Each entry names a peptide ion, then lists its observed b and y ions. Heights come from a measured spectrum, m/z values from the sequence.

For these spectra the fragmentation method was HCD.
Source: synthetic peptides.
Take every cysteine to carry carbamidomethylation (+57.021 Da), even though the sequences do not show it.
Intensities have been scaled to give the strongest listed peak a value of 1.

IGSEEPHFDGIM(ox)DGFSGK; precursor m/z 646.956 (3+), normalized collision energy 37
147.1128|0.276 [y1]
171.1128|0.520 [b2]
204.1343|0.704 [y2]
291.1663|1.000 [y3]
438.2347|0.105 [y4]
495.2562|0.835 [y5]
610.2831|0.428 [y6]
663.7928|0.269 [y12++]
712.3192|0.562 [y13++]
757.3185|0.188 [y7]
913.3885|0.210 [y17++]
927.4241|0.212 [y9]
1042.4509|0.249 [y10]
1069.4585|0.318 [b10]
1189.5194|0.456 [y11]
1326.5784|0.094 [y12]
1423.6311|0.060 [y13]

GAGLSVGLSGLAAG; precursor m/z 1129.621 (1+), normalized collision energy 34
129.0659|0.090 [b2]
147.0764|0.053 [y2]
186.0873|0.363 [b3]
218.1135|0.130 [y3]
299.1714|0.607 [b4]
331.1976|0.055 [y4]
386.2034|1.000 [b5]
475.2511|0.069 [y6]
485.2718|0.425 [b6]
542.2933|0.287 [b7]
645.3566|0.077 [y8]
655.3774|0.203 [b8]
742.4094|0.108 [b9]
799.4308|0.230 [b10]
912.5149|0.076 [b11]
983.5520|0.064 [b12]

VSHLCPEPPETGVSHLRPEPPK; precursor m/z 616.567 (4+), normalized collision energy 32
147.1128|0.158 [y1]
244.1656|0.094 [y2]
299.1443|0.047 [b5++]
324.1666|0.245 [b3]
341.2183|0.453 [y3]
347.6707|0.199 [b6++]
412.1920|0.202 [b7++]
437.2507|0.199 [b4]
460.7184|0.119 [b8++]
515.2791|0.151 [y14+++]
547.6300|0.954 [y15+++]
567.3137|0.055 [y5]
597.2814|0.596 [b5]
608.8435|0.086 [y11++]
659.3673|0.389 [y12++]
694.3341|0.056 [b6]
708.3495|0.068 [b19+++]
723.8886|0.174 [y13++]
772.4150|1.000 [y14++]
820.9414|0.781 [y15++]
823.3767|0.563 [b7]
836.4988|0.061 [y7]
1060.5898|0.095 [y9]

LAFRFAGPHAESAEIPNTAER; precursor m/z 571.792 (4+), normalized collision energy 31
175.1190|0.074 [y1]
185.1284|0.009 [b2]
304.1616|0.025 [y2]
344.1747|0.528 [y6++]
375.1987|0.071 [y3]
400.7167|0.018 [y7++]
476.2463|0.178 [y4]
488.2980|0.010 [b4]
499.2720|0.126 [b9++]
534.7905|0.131 [b10++]
544.2725|0.006 [y10++]
590.2892|0.286 [y5]
599.3118|0.232 [b11++]
637.3234|0.006 [b18+++]
642.8278|0.231 [b12++]
678.3464|0.229 [b13++]
687.3420|0.659 [y6]
706.4035|0.049 [b6]
742.8677|1.000 [b14++]
763.4250|0.042 [b7]
799.4097|0.093 [b15++]
800.4261|0.055 [y7]
860.4777|0.009 [b8]
997.5366|0.038 [b9]
1068.5737|0.017 [b10]
1197.6163|0.006 [b11]
1484.7281|0.008 [b14]

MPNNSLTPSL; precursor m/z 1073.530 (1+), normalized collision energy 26
229.1005|0.024 [b2]
316.1867|0.155 [y3]
417.2344|0.154 [y4]
457.1864|0.123 [b4]
544.2184|0.158 [b5]
657.3025|0.329 [b6]
758.3502|1.000 [b7]
845.4363|0.048 [y8]

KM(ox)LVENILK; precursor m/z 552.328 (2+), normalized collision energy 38
147.1128|1.000 [y1]
244.6487|0.007 [b4++]
260.1969|0.761 [y2]
276.1376|0.180 [b2]
309.1700|0.026 [b5++]
366.1915|0.029 [b6++]
373.2809|0.163 [y3]
389.2217|0.129 [b3]
422.7335|0.014 [b7++]
487.3239|0.276 [y4]
488.2808|0.250 [y8++]
488.2901|0.250 [b4]
616.3665|0.315 [y5]
617.3327|0.322 [b5]
731.3756|0.747 [b6]
828.5189|0.423 [y7]
844.4597|0.226 [b7]
957.5438|0.025 [b8]
975.5543|0.094 [y8]

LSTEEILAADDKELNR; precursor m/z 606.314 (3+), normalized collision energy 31
175.1190|0.126 [y1]
201.1234|0.545 [b2]
266.1479|0.044 [y4++]
289.1619|0.077 [y2]
302.1711|0.025 [b3]
330.1954|0.064 [y5++]
387.7089|0.157 [y6++]
402.2459|0.117 [y3]
431.2137|0.028 [b4]
445.2223|0.131 [y7++]
480.7409|0.198 [y8++]
516.2595|0.516 [y9++]
531.2885|0.155 [y4]
560.2562|0.144 [b5]
572.8015|0.757 [y10++]
629.3435|0.570 [y11++]
659.3835|0.165 [y5]
673.3403|0.080 [b6]
693.8648|0.829 [y12++]
708.3486|0.029 [b13++]
758.3861|0.582 [y13++]
774.4105|0.156 [y6]
786.4244|0.064 [b7]
808.9099|1.000 [y14++]
852.4260|0.905 [y15++]
889.4374|0.237 [y7]
960.4745|0.410 [y8]
1031.5116|0.547 [y9]
1144.5957|0.308 [y10]
1257.6797|0.049 [y11]